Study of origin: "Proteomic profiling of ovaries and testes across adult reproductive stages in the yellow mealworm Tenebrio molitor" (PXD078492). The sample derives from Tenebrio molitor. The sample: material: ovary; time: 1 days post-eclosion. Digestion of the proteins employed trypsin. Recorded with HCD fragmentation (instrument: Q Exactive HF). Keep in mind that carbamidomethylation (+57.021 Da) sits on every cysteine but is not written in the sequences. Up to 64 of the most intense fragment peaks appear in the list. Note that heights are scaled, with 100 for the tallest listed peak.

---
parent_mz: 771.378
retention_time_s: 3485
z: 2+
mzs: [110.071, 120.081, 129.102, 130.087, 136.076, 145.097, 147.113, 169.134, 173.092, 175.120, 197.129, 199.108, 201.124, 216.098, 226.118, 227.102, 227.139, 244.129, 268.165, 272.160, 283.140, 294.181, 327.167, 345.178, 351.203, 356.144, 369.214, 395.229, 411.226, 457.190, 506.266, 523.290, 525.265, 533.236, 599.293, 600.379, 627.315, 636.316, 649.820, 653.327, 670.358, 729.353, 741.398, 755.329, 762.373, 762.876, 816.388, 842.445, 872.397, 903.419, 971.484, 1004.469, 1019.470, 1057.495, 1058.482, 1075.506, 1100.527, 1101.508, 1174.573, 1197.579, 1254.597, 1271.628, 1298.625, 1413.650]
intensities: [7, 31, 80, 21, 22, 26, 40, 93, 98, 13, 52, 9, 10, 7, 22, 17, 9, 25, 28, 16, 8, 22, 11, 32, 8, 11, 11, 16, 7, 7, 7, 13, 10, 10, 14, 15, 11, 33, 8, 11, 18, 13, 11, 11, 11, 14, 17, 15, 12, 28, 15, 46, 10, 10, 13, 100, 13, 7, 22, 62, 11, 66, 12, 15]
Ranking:
  KDTPEETAFQTFK (high, 99%)
PTMs: none
Intensity explained: 41%
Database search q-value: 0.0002
Residues whose order the peaks leave open: none
Peak assignments:
120.081: imm. F
129.102: y1-H2O
130.087: y1-NH3
147.113: y1
226.118: b2-H2O
227.102: b2-NH3
244.129: b2
294.181: y2
327.167: b3-H2O
345.178: b3
356.144: internal PEE
395.229: y3
457.190: internal TPEE
506.266: y4-NH3
523.290: y4
599.293: y10++
649.820: y11++
653.327: y5-NH3
670.358: y5
741.398: y6
762.373: parent-H2O++
762.876: parent-H2O++ 13C
842.445: y7
872.397: b8
971.484: y8
1019.470: b9
1100.527: y9
1197.579: y10
1298.625: y11
1413.650: y12